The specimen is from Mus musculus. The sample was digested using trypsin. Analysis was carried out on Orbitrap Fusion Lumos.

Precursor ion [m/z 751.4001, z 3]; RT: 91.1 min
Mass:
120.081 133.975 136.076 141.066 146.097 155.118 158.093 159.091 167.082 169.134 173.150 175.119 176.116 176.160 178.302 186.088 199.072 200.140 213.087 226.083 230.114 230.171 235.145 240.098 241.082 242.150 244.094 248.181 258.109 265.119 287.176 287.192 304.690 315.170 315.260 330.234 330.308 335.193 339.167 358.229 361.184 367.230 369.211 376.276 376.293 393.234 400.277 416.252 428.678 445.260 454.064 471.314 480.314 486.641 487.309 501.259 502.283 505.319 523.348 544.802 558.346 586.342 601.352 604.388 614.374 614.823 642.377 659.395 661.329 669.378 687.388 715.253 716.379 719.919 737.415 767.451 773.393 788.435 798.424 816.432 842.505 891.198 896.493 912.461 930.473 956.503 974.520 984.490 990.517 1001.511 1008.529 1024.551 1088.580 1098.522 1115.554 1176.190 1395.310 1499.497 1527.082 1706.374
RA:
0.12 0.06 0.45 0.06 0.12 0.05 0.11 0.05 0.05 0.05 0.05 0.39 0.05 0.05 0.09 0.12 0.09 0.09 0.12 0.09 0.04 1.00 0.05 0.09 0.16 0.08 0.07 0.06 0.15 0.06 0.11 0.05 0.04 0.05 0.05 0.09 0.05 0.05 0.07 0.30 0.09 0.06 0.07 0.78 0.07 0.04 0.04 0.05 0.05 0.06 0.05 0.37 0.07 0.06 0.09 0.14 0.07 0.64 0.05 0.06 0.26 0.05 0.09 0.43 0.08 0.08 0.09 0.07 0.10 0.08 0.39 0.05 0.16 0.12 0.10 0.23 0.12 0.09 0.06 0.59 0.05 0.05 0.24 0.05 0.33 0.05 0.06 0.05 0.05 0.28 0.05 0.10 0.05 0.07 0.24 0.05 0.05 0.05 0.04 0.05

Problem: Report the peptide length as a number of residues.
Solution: Length: 15 residues.

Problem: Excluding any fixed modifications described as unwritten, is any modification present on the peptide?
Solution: Yes, specifically a TMT 6/10/11-plex tag on the N-terminus and a TMT 6/10/11-plex tag on K15.

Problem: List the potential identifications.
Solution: {"(tmt)-QLSEENANLQEYVEK(tmt)": "99%"}

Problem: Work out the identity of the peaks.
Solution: 376.276 = y1; 505.319 = y2; 604.388 = y3; 767.451 = y4; 896.493 = y5; 1024.551 = y6; 358.229 = b1; 471.314 = b2; 558.346 = b3; 687.388 = b4; 816.432 = b5; 930.473 = b6; 1001.511 = b7; 1115.554 = b8; 487.309 = y2-H2O; 669.378 = b4-H2O; 798.424 = b5-H2O; 912.461 = b6-H2O; 984.490 = b7-NH3; 1098.522 = b8-NH3; 330.234 = a1; 659.395 = a4; 788.435 = a5; 158.093 = internal NA-CO; 186.088 = internal NA; 226.083 = internal EN-H2O; 230.114 = internal QE-CO; 240.098 = internal QE-H2O; 242.150 = internal LQ; 244.094 = internal EN; 258.109 = internal QE; 136.076 = Y immonium; 230.171 = intact tag

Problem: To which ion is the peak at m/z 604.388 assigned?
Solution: m/z 604.388 is assigned as y3, that is, the last 3 residues (VEK), charge 1+.

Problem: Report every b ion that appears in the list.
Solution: b1, b2, b3, b4, b5, b6, b7 and b8.

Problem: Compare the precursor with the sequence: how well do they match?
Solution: The calculated m/z comes out at 751.3985, for an error of +2.1 ppm.

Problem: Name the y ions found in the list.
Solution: y1, y2, y3, y4, y5 and y6.